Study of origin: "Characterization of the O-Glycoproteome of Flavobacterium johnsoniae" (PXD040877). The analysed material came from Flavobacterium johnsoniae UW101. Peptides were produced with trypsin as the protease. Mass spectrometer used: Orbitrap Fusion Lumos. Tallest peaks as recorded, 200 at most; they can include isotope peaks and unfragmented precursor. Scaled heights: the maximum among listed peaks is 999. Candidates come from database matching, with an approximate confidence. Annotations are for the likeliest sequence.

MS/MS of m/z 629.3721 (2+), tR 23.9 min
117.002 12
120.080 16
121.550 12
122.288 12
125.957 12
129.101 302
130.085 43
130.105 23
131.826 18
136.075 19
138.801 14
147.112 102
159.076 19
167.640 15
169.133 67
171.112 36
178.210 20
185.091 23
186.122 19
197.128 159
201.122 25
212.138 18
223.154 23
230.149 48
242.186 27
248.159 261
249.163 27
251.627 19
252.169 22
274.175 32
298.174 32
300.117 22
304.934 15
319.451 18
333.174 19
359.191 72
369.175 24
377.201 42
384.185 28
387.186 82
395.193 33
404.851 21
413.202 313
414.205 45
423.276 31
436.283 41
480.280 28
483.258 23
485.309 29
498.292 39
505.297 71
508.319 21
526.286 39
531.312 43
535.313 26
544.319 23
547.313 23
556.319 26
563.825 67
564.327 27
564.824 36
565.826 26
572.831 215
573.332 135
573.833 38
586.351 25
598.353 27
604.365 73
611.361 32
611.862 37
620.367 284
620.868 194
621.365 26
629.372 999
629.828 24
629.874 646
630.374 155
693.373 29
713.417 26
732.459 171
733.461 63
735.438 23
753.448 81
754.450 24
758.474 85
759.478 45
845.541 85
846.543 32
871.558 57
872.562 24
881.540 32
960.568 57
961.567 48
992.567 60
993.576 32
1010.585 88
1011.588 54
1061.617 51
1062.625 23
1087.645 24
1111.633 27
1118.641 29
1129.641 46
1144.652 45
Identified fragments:
ion	m/z
y1+ +K	147.112
y2+ +T	248.159
y3+ +E	377.201
y4+ +K	505.297
y5+ +V	604.365
y6+ +K	732.459
y7+ +I	845.541
y7++	423.276
y8+ +D	960.568
y9+ +T	1061.617
y9++	531.312
y10+ +G	1118.641
b2+ +(+26)-LG	197.128
b3+ +T	298.174
b4+ +D	413.202
b5+ +I	526.286
b7+ +KV	753.448
b8+ +K	881.540
b9+ +E	1010.585
b10+ +T	1111.633
b10++	556.319
y1-H2O+	129.101
y1-NH3+	130.085
y2-H2O+	230.149
y3-H2O+	359.191
y5-H2O+	586.351
b4-H2O+	395.193
b7-H2O+	735.438
b9-H2O+	992.567
b10-H2O++	547.313
a2+	169.133
a5+	498.292
prec-H2O++	620.367
prec++	629.372
int(GT)	159.076
int(IK)	242.186
int(GTDI)	387.186
int(KVKE)	485.309
y1-H2O+ 13C	130.105
y2+ 13C	249.163
b4+ 13C	414.205
prec-H2O++ 13C	620.868
prec-H2O++ 13C2	621.365
prec++ 13C	629.874
prec++ 13C2	630.374
y6+ 13C	733.461
b7+ 13C	754.450
y7+ 13C	846.543
y8+ 13C	961.567
b9-H2O+ 13C	993.576
b9+ 13C	1011.588
y9+ 13C	1062.625
Top candidate: (+26)-LGTDIKVKETK
Posterior probability: 0.65